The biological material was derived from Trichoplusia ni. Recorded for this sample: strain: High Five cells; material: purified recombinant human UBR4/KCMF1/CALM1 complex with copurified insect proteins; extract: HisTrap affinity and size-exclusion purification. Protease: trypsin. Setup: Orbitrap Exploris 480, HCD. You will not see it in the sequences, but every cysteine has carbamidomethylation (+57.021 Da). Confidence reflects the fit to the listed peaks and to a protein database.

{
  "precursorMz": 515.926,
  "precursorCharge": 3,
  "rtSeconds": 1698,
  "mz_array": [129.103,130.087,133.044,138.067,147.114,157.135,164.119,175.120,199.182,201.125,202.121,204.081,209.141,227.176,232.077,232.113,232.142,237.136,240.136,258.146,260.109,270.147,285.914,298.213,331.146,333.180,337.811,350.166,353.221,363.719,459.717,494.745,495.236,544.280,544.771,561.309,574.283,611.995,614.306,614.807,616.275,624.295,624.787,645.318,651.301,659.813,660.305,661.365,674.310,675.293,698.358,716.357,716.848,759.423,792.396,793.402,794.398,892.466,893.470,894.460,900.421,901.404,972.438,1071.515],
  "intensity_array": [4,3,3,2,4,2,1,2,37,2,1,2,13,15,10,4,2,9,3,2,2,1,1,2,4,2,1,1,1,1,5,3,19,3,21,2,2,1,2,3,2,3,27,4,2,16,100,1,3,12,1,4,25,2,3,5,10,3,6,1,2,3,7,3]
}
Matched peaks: 133.044: imm. C(cam); 175.120: y1; 199.182: a2; 204.081: int AC-28; 227.176: b2; 232.077: int AC; 232.113: int CV-28; 232.142: y2; 240.136: int VAS-18; 258.146: int VAS; 260.109: int CV; 298.213: b3; 331.146: int ACV; 459.717: y8^2; 495.236: y9^2; 544.771: y10^2; 616.275: y11-17^2; 624.787: y11^2; 651.301: y12-18^2; 660.305: y12^2; 675.293: y6; 716.848: y13^2; 900.421: y8-18; 901.404: y8-17; 972.438: y9-17; 1071.515: y10-17
Proposed sequence: LLACVASRPGQ[Deamidated]CGR, 95%
Modified residues: deamidation on Q11 | Chemical formula: C62H108N22O20S2 | Theoretical neutral mass: 1544.7552 Da | Explained intensity: 71% | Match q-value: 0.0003